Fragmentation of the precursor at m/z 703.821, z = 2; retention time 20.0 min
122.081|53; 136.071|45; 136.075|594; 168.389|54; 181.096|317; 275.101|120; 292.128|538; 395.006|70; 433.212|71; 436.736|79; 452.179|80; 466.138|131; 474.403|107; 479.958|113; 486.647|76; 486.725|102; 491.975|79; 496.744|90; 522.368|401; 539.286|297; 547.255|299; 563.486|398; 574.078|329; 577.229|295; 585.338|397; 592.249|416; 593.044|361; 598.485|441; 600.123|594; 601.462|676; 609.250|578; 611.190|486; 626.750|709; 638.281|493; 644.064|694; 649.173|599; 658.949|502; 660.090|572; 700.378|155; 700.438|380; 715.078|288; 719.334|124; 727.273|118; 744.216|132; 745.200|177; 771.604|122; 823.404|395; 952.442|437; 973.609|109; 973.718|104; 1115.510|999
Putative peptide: YQYEYINNSGR - 99%
Modifications: none
Chemical formula: C62H87N17O21
Theoretical neutral mass: 1405.6262 Da
Bond coverage: 5 of 10
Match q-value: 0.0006
Source protein: Dynein heavy chain (SS50377_14661, V6LX80)
Organism: Spironucleus salmonicida
Measured neutral mass: 1405.627 Da
Residues whose order the peaks leave open: Y1-Q2, Y5-I6, N8-R11
Ions assigned: {"433.21": "y4", "547.26": "y5", "823.40": "y7", "952.44": "y8", "1115.51": "y9", "292.13": "b2", "275.10": "b2-NH3", "136.08": "imm. Y"}

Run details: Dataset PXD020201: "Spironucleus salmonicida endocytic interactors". Species sampled: Spironucleus salmonicida. The sample: extract: native anti-HA co-immunoprecipitation eluate. The proteins underwent trypsin digestion. Instrument: Orbitrap Fusion Lumos.